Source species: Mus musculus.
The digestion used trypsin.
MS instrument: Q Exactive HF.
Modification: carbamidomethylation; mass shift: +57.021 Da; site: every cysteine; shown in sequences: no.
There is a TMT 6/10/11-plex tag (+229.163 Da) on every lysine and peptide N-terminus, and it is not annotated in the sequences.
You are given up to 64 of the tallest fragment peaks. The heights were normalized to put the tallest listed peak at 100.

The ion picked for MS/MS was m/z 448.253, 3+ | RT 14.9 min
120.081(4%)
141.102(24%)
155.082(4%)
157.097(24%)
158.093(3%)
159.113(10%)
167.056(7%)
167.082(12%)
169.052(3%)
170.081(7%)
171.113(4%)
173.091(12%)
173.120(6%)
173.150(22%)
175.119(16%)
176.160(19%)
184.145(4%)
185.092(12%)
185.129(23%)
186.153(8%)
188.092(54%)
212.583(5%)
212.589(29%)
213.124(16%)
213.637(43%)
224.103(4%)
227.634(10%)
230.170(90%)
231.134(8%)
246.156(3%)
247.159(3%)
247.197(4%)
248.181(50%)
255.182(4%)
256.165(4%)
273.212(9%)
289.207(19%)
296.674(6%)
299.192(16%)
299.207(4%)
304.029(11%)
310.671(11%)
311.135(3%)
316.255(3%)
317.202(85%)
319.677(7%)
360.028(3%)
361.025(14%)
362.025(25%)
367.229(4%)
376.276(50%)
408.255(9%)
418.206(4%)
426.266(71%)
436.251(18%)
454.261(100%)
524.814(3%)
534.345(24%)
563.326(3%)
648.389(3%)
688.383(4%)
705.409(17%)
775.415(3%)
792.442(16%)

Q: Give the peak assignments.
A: [(376.276, "y1"), (534.345, "y3"), (648.389, "y4"), (705.409, "y5"), (792.442, "y6"), (317.202, "b1"), (454.261, "b2"), (227.634, "b2++"), (319.677, "b4++"), (688.383, "y5-NH3"), (775.415, "y6-NH3"), (436.251, "b2-H2O"), (310.671, "b4-H2O++"), (289.207, "a1"), (426.266, "a2"), (230.170, "tag ion")]

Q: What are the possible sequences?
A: SHPSGNSAK [confident]